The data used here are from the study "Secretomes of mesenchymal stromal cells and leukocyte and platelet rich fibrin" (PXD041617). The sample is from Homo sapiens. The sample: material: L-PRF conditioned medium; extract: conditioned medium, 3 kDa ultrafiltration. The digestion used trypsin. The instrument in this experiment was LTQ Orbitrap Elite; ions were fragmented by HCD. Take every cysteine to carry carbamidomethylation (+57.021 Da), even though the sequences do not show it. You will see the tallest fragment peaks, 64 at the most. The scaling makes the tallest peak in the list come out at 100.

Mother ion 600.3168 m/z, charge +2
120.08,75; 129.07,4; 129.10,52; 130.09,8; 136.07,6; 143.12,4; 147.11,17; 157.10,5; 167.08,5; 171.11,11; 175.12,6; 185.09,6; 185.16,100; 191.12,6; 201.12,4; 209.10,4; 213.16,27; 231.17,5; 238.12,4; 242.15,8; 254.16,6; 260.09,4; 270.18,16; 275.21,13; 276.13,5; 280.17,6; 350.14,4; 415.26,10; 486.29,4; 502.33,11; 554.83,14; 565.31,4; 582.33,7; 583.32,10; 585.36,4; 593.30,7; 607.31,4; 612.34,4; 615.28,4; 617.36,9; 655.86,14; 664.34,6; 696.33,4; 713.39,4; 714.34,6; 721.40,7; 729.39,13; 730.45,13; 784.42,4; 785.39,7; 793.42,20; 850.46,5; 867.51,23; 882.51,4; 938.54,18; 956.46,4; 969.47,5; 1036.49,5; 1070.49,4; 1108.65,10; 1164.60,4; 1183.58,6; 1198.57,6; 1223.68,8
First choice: QGQETAVAPSLV (tentative, 55%); alternatively other (tentative, 45%)
Observed mass: 1198.619 Da
Peaks accounted for: 231.17 -> y2, 415.26 -> y4, 486.29 -> y5, 585.36 -> y6, 615.28 -> b6, 714.34 -> b7, 785.39 -> b8, 969.47 -> b10, 213.16 -> y2-18, 696.33 -> b7-18